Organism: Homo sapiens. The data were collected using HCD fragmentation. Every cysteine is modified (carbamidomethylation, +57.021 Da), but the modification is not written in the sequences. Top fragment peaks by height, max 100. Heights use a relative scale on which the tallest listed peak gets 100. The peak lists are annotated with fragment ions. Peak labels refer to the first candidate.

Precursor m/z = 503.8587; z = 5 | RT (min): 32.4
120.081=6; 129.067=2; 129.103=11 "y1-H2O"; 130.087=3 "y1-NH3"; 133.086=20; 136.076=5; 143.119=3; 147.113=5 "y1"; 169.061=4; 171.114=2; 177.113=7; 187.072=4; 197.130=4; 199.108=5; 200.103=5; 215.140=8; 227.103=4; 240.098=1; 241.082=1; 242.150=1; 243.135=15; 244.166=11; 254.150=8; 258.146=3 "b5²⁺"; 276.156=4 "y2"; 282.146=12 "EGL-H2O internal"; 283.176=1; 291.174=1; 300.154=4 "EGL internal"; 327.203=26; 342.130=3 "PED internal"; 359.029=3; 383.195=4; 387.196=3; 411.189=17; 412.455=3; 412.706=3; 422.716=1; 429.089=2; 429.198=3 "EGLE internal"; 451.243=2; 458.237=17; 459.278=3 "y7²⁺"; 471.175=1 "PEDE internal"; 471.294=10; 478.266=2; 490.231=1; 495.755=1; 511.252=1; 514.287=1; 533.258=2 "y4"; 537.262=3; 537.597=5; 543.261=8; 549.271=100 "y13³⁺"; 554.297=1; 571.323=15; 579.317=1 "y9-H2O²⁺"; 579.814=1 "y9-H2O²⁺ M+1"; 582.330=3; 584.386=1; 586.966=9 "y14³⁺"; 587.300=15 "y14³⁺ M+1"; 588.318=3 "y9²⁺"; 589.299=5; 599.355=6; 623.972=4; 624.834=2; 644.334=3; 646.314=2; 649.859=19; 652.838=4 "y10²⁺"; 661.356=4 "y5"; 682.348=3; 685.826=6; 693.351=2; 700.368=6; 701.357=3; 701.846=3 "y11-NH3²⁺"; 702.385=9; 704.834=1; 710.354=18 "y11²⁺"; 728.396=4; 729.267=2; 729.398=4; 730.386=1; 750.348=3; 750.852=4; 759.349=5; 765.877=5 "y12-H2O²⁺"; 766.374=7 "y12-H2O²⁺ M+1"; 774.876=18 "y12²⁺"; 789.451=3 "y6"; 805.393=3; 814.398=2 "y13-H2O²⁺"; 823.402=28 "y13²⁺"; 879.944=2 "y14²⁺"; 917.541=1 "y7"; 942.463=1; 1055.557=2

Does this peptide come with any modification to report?
None to report.

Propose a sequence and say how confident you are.
VTKEGLELPEDEEEKKKQEEK (0.90)

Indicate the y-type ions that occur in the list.
y1, y2, y4, y5, y6, y7, y9, y10, y11, y12, y13 and y14.